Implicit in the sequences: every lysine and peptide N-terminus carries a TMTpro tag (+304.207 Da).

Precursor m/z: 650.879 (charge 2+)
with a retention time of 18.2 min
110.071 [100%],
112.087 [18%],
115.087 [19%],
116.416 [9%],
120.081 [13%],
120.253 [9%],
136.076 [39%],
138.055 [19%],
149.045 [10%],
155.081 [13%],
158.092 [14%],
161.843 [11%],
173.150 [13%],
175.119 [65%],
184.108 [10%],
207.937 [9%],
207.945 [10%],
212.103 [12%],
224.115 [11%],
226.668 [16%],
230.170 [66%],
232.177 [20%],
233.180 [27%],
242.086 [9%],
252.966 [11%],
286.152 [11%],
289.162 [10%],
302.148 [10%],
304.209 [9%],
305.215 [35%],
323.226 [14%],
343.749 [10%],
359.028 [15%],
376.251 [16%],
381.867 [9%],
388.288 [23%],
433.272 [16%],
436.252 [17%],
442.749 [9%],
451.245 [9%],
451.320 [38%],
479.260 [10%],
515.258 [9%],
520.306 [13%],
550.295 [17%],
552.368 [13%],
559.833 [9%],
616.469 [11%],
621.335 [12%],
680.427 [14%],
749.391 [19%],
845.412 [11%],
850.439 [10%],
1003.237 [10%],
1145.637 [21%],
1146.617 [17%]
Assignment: ACAAQTK, 90%
Elemental formula: C43[13C]14H99N11[15N]4O16S | Bond coverage: 6 of 6 | Protein: 26S proteasome regulatory subunit 6A (PSMC3, P17980) | Protein's organism: Homo sapiens | Precursor neutral mass: 1299.743 Da | Residues whose order the peaks leave open: none
Identified fragments: 451.320 is y1 | 552.368 is y2 | 680.427 is y3 | 376.251 is b1 | 479.260 is b2 | 550.295 is b3 | 621.335 is b4 | 749.391 is b5 | 850.439 is b6 | 305.215 is whole tag

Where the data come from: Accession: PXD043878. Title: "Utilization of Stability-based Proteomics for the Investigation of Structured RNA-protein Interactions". Sample species: Homo sapiens. Experimental condition: strain: LNCaP; material: nuclear lysate. Digestion was done with trypsin. Data were collected with HCD fragmentation on Orbitrap Exploris 480.